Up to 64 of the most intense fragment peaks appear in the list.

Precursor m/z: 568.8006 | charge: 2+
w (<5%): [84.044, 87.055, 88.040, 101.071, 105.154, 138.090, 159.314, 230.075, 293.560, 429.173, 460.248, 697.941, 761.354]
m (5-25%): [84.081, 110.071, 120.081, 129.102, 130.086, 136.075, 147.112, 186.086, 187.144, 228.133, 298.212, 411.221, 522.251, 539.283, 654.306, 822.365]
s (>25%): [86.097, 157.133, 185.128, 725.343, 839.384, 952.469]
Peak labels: 147.112 is y1 +K, 411.221 is y3 +YT, 539.283 is y4 +Q, 654.306 is y5 +D, 725.343 is y6 +A, 839.384 is y7 +N, 952.469 is y8 +L, 185.128 is b2 +AI, 298.212 is b3 +L, 129.102 is y1-18, 130.086 is y1-17, 522.251 is y4-17, 822.365 is y7-17, 157.133 is a2, 186.086 is NA internal, 228.133 is LN internal, 429.173 is NADQ internal, 84.044 is imm Q-17, 84.081 is imm K-17, 86.097 is imm L/I, 87.055 is imm N, 88.040 is imm D, 101.071 is imm Q, 136.075 is imm Y
Candidate: AILNADQYTK
Estimated probability: 99%
PTMs: none; Error: -0.6 ppm; Matched intensity: 90%; Source protein: LTXXQ motif family protein (SAMN05444388_11379, A0A1M5UB45)

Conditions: In terms of species, the sample is from Flavobacterium johnsoniae. The study asks which PorP/SprF-like shuttle proteins recognize Type B C-terminal domains (CTDs) of type IX secretion substrates in Flavobacterium johnsoniae. Strains producing sfGFP fused to various CTDs, or periplasmic sfGFP as a control, were cross-linked and anti-GFP pull-downs were analysed by label-free quantitative proteomics, with three biological replicates each injected three times. Proteins were proteolysed with trypsin. The instrument used was Q Exactive Plus. Fragment peaks have been charge-reduced to 1+ wherever their charge could be determined.